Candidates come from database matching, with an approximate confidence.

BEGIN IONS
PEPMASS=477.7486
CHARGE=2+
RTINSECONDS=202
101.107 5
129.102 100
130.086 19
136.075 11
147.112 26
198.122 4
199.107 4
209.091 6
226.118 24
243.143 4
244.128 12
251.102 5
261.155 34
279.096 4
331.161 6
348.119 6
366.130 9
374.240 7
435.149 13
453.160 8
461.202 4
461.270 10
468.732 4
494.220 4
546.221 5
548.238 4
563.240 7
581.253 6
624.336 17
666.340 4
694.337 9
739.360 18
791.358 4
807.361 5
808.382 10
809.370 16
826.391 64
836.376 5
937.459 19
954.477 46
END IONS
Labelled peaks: 147.112 y1 +K | 261.155 y2 +N | 374.240 y3 +L | 461.270 y4 +S | 624.336 y5 +Y | 739.360 y6 +D | 826.391 y7 +S | 331.161 b3 +KSD | 494.220 b4 +Y | 581.253 b5 +S | 694.337 b6 +L | 808.382 b7 +N | 129.102 y1-H2O | 130.086 y1-NH3 | 243.143 y2-H2O | 244.128 y2-NH3 | 809.370 y7-NH3 | 198.122 b2-H2O | 199.107 b2-NH3 | 563.240 b5-H2O | 791.358 b7-NH3 | 101.107 a1 | 666.340 a6 | 251.102 int YS | 279.096 int DY | 348.119 int SDY-H2O | 366.130 int SDY | 453.160 int SDYS | 136.075 immonium Y
Possible peptides: {"KSDYSLNK": "almost certain, 99%"}
Modified residues: none
Monoisotopic mass: 953.4818 Da
Mass error: +0.9 ppm
Explained intensity: 76%
Bonds covered: 7 of 7
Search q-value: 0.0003

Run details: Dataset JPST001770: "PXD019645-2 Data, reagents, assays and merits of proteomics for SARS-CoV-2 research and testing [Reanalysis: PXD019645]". Digestion was done with trypsin. The mass spectrometer was Orbitrap Fusion Lumos.